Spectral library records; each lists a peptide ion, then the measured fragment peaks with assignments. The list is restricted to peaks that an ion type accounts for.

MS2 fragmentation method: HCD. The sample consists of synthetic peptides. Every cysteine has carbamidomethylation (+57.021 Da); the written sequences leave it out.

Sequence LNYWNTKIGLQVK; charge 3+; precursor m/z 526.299
(129.102,6) "y1-H2O"
(136.076,3) "immonium Y"
(147.113,4) "y1"
(159.091,2) "immonium W"
(200.139,5) "a2"
(211.107,9) "b2-NH3"
(228.134,29) "b2"
(244.165,2) "y4²⁺"
(246.180,1) "y2"
(322.154,1) "internal YW-CO"
(350.150,2) "internal YW"
(391.197,5) "b3"
(393.265,2) "y7²⁺"
(443.789,2) "y8²⁺"
(450.591,3) "y11³⁺"
(452.221,2) "b7-NH3²⁺"
(487.323,1) "y4"
(500.810,14) "y9²⁺"
(520.297,3) "prec-H2O³⁺"
(520.624,20) "prec-NH3³⁺"
(520.959,22) "prec-NH3³⁺ M+1"
(544.345,11) "y5"
(585.337,2) "y10-NH3²⁺"
(593.849,30) "y10²⁺"
(657.428,8) "y6"
(666.868,3) "y11-NH3²⁺"
(675.381,100) "y11²⁺"
(723.889,25) "y12-NH3²⁺"
(732.403,67) "y12²⁺"
(785.523,2) "y7"
(1000.609,3) "y9"
Confidence in the match: 99%